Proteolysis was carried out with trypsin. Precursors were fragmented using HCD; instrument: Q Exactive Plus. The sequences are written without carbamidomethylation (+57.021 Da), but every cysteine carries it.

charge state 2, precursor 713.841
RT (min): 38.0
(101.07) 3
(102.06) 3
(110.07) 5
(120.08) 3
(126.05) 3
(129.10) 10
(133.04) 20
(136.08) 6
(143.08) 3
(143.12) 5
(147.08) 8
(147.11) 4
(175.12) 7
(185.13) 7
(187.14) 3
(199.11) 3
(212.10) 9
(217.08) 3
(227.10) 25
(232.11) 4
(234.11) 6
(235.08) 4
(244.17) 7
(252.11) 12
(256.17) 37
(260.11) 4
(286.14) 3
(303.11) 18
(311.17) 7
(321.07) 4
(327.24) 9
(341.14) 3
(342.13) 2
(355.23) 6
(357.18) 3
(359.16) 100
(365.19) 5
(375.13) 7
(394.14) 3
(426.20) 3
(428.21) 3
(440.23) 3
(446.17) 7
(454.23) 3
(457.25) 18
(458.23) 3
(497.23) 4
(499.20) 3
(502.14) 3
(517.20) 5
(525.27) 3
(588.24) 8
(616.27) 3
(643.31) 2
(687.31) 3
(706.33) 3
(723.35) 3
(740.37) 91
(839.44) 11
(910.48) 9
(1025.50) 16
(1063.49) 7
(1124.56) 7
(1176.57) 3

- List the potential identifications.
  * AACVDAVPGEPGQR (99%)

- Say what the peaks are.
  101.07 (imm Q), 102.06 (imm E), 133.04 (imm C(cam)), 143.08 (b2), 175.12 (y1), 286.14 (internal VDA), 303.11 (b3), 341.14 (internal GEPG), 375.13 (internal CVD), 440.23 (y4-NH3), 446.17 (internal ACVD), 457.25 (y4), 499.20 (b5-H2O), 517.20 (b5), 588.24 (b6), 643.31 (y6), 687.31 (b7), 740.37 (y7), 839.44 (y8), 910.48 (y9), 1025.50 (y10), 1124.56 (y11)

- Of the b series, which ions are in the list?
  b2, b3, b5, b6 and b7.

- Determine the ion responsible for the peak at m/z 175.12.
  The ion observed at m/z 175.12 is y1. It represents the last residue (R), charge 1+.

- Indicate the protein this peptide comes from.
  Serine/threonine protein phosphatase 7 (GL50803_007588, A8BSI3, Giardia intestinalis), residues 377 to 390.

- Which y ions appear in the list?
  y1, y4, y6, y7, y8, y9, y10 and y11.